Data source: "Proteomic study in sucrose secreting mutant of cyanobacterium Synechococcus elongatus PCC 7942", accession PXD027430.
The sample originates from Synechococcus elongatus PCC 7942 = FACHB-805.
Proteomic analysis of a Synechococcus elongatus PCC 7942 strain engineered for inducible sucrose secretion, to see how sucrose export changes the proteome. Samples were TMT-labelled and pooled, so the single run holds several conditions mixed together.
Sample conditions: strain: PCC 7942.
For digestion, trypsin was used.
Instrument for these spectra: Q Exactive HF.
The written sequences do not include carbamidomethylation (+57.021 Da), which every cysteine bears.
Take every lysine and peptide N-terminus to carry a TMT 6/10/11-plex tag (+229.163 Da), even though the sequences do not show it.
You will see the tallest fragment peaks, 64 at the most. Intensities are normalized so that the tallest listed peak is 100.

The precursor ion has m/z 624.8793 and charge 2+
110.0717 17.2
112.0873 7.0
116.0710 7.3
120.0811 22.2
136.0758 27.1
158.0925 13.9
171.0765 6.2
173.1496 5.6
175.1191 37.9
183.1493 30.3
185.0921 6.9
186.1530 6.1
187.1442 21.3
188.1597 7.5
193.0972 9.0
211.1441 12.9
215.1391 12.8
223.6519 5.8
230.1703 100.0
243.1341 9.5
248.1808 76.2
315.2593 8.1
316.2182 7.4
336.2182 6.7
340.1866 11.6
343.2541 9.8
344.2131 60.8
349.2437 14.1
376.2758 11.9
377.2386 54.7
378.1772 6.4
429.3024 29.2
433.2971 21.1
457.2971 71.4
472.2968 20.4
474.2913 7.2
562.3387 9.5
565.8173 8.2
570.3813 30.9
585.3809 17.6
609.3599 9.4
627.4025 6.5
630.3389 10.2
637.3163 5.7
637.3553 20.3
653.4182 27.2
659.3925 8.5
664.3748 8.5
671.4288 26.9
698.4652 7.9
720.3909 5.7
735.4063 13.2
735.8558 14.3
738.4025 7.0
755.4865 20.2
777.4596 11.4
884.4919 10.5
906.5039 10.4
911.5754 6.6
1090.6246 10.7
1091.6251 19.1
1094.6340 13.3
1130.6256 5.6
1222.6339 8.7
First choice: LEIIGVGYR
Estimated confidence: very strong, 99%
Modifications: only the fixed ones | Elemental formula: C55[13C]4H98N13[15N]O15 | Error: -0.0 ppm | Backbone bonds with an ion: 7 of 8 | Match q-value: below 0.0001
Ions assigned: 112.0873 imm(R-NH3), 136.0758 imm(Y), 158.0925 y1-NH3, 175.1191 y1, 230.1703 tag ion, 315.2593 a1, 343.2541 b1, 378.1772 y3-NH3, 472.2968 b2, 585.3809 b3, 664.3748 y6, 698.4652 b4, 755.4865 b5, 777.4596 y7, 906.5039 y8, 911.5754 b7